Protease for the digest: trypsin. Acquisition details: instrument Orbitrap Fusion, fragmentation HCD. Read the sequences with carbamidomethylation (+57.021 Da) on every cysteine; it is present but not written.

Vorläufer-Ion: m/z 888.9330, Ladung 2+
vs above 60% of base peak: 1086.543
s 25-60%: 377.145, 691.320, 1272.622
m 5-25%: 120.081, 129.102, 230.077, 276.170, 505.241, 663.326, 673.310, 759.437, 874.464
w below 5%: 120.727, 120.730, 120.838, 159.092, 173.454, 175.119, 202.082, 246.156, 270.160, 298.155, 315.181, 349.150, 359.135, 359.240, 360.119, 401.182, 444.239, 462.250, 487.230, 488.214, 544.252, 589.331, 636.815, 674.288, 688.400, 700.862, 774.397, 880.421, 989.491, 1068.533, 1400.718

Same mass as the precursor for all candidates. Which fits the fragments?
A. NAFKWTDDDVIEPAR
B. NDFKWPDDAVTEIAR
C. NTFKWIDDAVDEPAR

Answer: B
b and y ions matched: 2 for A, 18 for B and 2 for C.

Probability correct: 99%
Marked peaks: imm F at 120.081, imm W at 159.092, y_1 at 175.119, a_2 at 202.082, b_2 at 230.077, y_2 at 246.156, int(FK) at 276.170, int(KW) at 315.181, a_3 at 349.150, b_3-18 at 359.135, y_3 at 359.240, b_3-17 at 360.119, b_3 at 377.145, int(FKW) at 462.250, b_4-18 at 487.230, b_4-17 at 488.214, b_4 at 505.241, y_5 at 589.331, y_11^2+ at 636.815, a_5 at 663.326, b_5-18 at 673.310, b_5-17 at 674.288, y_6 at 688.400, b_5 at 691.320, y_12^2+ at 700.862, y_7 at 759.437, y_13^2+ at 774.397, y_8 at 874.464, prec-17^2+ at 880.421, y_9 at 989.491, y_10-18 at 1068.533, y_10 at 1086.543, y_11 at 1272.622, y_12 at 1400.718